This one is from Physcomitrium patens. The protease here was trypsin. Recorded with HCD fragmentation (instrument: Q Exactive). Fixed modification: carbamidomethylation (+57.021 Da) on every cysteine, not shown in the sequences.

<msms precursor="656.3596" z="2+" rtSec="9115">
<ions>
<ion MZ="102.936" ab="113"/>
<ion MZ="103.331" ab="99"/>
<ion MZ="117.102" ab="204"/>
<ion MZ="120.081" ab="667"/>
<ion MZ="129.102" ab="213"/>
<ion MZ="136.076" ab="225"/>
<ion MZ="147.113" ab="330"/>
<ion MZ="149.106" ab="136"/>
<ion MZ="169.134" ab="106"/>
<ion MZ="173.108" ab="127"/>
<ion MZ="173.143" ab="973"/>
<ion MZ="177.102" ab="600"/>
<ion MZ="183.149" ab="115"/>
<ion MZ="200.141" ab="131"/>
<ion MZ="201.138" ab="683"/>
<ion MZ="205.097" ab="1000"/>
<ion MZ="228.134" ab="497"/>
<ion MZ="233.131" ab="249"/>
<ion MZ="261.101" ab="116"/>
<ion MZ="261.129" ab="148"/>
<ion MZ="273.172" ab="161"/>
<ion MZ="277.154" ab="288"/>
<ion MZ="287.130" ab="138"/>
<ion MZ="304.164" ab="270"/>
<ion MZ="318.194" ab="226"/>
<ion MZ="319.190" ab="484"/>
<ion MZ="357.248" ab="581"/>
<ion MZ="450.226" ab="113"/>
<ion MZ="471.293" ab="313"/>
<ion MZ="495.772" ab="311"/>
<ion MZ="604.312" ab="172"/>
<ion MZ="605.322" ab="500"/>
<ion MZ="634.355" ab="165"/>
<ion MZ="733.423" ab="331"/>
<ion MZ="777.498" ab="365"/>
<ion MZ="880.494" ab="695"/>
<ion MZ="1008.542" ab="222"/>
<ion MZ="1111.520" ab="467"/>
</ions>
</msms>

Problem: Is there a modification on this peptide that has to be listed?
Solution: None to report.

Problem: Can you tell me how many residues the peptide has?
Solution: It contains 11 residues.

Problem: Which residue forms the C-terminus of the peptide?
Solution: That is lysine (K).

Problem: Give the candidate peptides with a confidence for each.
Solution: GFVQFVYNPIK 99%

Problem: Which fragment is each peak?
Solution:
  147.113 y1
  357.248 y3
  471.293 y4
  634.355 y5
  733.423 y6
  880.494 y7
  1008.542 y8
  205.097 b2
  304.164 b3
  129.102 y1-H2O
  177.102 a2
  228.134 internal VQ
  120.081 imm. F
  136.076 imm. Y